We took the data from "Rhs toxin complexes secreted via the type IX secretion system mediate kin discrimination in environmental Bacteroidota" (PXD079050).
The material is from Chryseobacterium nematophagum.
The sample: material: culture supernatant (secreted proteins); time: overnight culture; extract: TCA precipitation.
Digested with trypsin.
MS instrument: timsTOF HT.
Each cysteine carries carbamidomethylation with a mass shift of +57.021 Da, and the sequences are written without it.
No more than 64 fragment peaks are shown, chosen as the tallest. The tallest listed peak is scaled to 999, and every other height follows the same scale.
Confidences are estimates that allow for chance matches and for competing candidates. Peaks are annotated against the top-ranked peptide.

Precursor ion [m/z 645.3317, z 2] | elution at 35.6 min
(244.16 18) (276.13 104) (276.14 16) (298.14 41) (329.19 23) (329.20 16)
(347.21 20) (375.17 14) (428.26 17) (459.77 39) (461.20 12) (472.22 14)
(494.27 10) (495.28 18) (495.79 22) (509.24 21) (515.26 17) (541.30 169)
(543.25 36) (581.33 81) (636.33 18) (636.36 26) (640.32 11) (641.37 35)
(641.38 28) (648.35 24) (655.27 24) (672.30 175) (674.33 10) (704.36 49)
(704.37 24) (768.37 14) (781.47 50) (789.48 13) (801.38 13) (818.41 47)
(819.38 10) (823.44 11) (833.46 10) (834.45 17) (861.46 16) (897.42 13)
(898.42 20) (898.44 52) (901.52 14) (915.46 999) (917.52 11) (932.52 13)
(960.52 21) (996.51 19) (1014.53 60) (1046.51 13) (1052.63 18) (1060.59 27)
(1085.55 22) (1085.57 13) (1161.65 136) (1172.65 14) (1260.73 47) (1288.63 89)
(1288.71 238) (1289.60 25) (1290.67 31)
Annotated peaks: 244.16 y2 +PK; 541.30 y5 +PAE; 704.36 y6 +Y; 818.41 y7 +N; 915.46 y8 +P; 1014.53 y9 +V; 1085.55 y10 +A; 276.13 b3 +GFA; 1046.51 b10; 801.38 y7-NH3; 898.44 y8-NH3; 996.51 y9-H2O; 636.33 p-H2O(2+); 298.14 PAE internal; 375.17 PNY internal; 461.20 YPAE internal; 472.22 PNYP internal; 543.25 PNYPA internal; 672.30 PNYPAE internal
ID: GFAVPNYPAEPK
Match confidence: 0.99
Alternatives: none
Modified residues: none | Intensity explained: 58% | Bonds covered: 7 of 11 | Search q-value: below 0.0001 | Precursor neutral mass: 1288.649 Da